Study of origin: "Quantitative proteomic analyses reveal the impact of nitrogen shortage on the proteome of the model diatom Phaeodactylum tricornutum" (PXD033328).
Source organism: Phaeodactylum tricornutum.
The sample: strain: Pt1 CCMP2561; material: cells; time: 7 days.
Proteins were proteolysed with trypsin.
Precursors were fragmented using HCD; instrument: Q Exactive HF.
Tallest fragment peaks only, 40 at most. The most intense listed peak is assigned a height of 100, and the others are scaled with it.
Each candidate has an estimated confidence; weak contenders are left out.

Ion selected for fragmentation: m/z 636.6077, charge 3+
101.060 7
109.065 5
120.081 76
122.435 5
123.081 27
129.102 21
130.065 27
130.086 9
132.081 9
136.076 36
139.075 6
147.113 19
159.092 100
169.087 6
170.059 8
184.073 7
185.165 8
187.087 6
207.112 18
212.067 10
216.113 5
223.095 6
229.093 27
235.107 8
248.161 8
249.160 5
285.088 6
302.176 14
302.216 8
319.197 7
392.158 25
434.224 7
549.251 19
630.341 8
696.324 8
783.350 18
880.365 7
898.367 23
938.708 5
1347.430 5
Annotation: 147.113 (y1), 248.161 (y2), 319.197 (y3), 434.224 (y4), 549.251 (y5), 696.324 (y6), 783.350 (y7), 229.093 (b2), 392.158 (b3), 129.102 (y1-H2O), 130.086 (y1-NH3), 880.365 (y8-H2O), 212.067 (b2-NH3), 207.112 (int. SF-CO), 235.107 (int. SF), 120.081 (imm(F)), 136.076 (imm(Y)), 159.092 (imm(W))
Best match: NNYIDFGWDSFDDATK 99%
Theoretical neutral mass: 1906.8010 Da
Intensity explained: 67%
Bond coverage: 9 of 15
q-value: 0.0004
Neutral mass: 1906.801 Da
Residues whose order the peaks leave open: I4-D9